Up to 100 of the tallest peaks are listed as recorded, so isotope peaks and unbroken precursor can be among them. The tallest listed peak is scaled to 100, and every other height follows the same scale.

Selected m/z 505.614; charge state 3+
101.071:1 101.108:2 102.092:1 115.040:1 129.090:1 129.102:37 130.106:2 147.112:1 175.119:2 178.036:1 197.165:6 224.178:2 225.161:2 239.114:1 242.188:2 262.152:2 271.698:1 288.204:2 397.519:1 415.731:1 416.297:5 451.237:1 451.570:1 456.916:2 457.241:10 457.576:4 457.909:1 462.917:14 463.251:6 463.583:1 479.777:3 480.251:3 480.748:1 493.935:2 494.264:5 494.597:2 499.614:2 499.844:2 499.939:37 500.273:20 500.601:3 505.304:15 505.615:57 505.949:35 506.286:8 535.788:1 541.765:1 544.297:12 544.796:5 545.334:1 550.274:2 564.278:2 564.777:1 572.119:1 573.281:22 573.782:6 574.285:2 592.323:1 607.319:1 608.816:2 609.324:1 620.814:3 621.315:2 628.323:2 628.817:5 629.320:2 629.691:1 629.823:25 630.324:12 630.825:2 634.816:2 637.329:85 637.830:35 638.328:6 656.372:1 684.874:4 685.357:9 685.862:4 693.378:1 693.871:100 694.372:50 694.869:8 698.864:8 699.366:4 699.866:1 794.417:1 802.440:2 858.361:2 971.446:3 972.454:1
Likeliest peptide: KLGEERQEELRK
Conf.: confident
Modifications: none
Formula: C63H111N21O22
Theoretical neutral mass: 1513.8213 Da
Protein match: Translation initiation factor IF-2 (infB, B2UQQ3)
Position in protein: 446-457
Organism: Akkermansia muciniphila
Observed mass: 1513.820 Da
What each peak is: Q immonium at 101.071, a1 at 101.108, y1-H2O at 129.102, y1-H2O+i at 130.106, y1 at 147.112, b2-H2O at 224.178, b2-NH3 at 225.161, b2 at 242.188, y3 at 416.297, y11(3+) at 462.917, y11(3+)+i at 463.251, y11(3+)+2i at 463.583, y7(2+) at 479.777, precursor-H2O(3+) at 499.614, precursor-NH3(3+) at 499.939, precursor-NH3(3+)+i at 500.273, precursor(3+) at 505.615, precursor(3+)+i at 505.949, precursor(3+)+2i at 506.286, y8-NH3(2+) at 535.788, b9-NH3(2+) at 541.765, y8(2+) at 544.297, y8(2+)+i at 544.796, y4 at 545.334, b9(2+) at 550.274, y9(2+) at 608.816, y10-H2O(2+) at 628.323, y10-NH3(2+) at 628.817, y10-NH3(2+)+i at 629.320, y10(2+) at 637.329, y10(2+)+i at 637.830, y10(2+)+2i at 638.328, y5-H2O at 656.372, b11(2+) at 684.874, y11-NH3(2+) at 685.357, y11-NH3(2+)+i at 685.862, y11(2+) at 693.871, y11(2+)+i at 694.372, y11(2+)+2i at 694.869, y6 at 802.440

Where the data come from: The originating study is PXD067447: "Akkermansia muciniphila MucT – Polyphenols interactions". Source species: Akkermansia muciniphila ATCC BAA-835. Sample details: strain: MucT (ATCC BAA-835); material: cells; medium: basal medium; treatment: vehicle control; time: 21 h. Digestion was done with trypsin. Instrument: Orbitrap Exploris 480; fragmentation: HCD.